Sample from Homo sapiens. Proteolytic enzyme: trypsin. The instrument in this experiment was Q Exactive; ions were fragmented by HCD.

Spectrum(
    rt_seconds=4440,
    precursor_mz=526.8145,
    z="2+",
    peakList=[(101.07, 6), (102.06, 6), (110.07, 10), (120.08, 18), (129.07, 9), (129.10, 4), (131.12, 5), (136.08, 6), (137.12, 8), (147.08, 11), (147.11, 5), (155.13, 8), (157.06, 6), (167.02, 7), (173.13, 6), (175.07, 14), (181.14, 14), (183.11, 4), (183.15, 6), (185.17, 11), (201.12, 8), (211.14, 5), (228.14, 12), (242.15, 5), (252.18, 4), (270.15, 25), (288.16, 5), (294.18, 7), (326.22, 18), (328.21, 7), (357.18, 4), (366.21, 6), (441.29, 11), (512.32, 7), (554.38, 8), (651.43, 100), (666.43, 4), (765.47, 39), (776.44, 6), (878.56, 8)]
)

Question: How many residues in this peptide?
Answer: 9 residues in total.

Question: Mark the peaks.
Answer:
y1	181.14
y2	328.21
y3	441.29
y4	554.38
y5	651.43
y5^2	326.22
y6	765.47
y7	878.56
b2	175.07
b3	288.16
b2-H2O	157.06
b3-H2O	270.15
a2	147.08
int(SL-CO)	173.13
int(SL-H2O)	183.11
int(PI-CO)	183.15
int(SL)	201.12
int(PI)	211.14
int(LN)	228.14
immonium F	120.08

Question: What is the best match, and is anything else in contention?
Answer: SSLNPILFR(+6) - confident

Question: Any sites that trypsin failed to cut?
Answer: No.